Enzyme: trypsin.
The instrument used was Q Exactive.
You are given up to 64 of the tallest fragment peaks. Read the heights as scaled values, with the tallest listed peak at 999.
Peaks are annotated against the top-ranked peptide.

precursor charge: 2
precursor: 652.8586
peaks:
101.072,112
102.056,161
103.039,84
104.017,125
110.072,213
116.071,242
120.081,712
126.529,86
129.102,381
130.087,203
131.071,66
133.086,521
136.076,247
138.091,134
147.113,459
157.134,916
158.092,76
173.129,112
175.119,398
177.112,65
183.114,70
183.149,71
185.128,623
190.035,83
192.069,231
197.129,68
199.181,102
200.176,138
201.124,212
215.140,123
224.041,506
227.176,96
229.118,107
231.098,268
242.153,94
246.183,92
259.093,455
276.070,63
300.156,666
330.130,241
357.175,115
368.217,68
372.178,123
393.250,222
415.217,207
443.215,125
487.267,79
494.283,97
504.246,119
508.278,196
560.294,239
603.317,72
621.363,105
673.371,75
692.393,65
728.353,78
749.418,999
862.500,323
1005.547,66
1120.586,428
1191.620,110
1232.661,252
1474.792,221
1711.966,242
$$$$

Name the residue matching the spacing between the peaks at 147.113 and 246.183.
The spacing of 99.070 matches valine (V), whose residue mass is 99.068.

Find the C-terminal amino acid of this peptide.
K (lysine).

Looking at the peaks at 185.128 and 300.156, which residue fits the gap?
Gap: 115.028 | Match: aspartate (D) | Residue mass: 115.027

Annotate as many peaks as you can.
y1 147.11; y2 246.18; y3 393.25; y9 1005.55; y10 1120.59; y11 1191.62; b2 185.13; b3 300.16; y1-H2O 129.10; y1-NH3 130.09; y9-H2O^2+ 494.28; a2 157.13; Imm-E 102.06; Imm-F 120.08

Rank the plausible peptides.
1) LADELGALEFVK	confident

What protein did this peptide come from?
7-cyano-7-deazaguanine synthase (queC, A0A0C3JYC1), residues 169 to 180.

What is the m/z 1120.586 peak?
Peak m/z 1120.586 -> y10: the last 10 residues (DELGALEFVK), charge 1+.

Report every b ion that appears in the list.
b2 and b3.

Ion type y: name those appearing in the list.
y1, y2, y3, y9, y10 and y11.